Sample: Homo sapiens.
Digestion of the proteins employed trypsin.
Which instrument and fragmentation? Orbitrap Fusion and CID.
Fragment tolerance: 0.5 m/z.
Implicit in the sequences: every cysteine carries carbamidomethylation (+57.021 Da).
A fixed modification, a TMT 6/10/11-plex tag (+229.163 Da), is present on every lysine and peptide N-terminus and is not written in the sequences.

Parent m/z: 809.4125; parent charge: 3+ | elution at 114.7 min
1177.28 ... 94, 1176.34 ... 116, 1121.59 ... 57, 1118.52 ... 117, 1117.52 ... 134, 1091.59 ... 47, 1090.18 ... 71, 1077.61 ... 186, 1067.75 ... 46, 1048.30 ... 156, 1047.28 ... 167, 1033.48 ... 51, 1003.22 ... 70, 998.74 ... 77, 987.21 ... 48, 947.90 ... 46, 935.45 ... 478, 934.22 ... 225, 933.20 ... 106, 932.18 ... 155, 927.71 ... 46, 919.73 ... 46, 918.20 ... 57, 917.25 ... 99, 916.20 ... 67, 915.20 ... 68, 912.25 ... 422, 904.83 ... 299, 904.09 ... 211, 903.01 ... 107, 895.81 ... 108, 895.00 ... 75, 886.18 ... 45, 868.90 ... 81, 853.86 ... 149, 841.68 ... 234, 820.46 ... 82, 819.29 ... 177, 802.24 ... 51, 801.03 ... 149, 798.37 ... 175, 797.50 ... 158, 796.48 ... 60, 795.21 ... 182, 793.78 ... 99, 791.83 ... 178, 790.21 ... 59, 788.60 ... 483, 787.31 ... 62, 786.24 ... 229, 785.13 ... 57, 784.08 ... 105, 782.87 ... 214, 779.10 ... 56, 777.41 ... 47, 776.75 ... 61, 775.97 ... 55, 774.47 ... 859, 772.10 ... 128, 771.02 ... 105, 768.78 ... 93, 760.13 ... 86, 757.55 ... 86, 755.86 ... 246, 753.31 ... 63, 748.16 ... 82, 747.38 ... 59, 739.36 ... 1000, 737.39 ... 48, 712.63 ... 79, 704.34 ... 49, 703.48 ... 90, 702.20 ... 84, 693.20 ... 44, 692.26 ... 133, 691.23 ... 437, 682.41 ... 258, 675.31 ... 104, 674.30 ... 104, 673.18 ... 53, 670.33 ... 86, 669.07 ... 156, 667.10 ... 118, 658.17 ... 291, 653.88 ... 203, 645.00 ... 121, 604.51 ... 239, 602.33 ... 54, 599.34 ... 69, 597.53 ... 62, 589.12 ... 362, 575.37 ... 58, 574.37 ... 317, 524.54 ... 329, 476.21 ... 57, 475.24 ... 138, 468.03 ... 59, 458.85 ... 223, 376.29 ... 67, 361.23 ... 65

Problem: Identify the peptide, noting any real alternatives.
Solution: QIGAATYIECSALQSENSVR, probability 0.99

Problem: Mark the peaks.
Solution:
* 361.23 = y3
* 475.24 = y4
* 691.23 = y6
* 819.29 = y7
* 599.34 = b4
* 670.33 = b5
* 669.07 = b10(2+)
* 912.25 = b15(2+)
* 1033.48 = b17(2+)
* 476.21 = y4+i
* 692.26 = y6+i
* 820.46 = y7+i

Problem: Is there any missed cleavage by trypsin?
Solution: None present.

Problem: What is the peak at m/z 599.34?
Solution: The annotation at m/z 599.34 is b4, which stands for the first 4 residues (QIGA), charge 1+.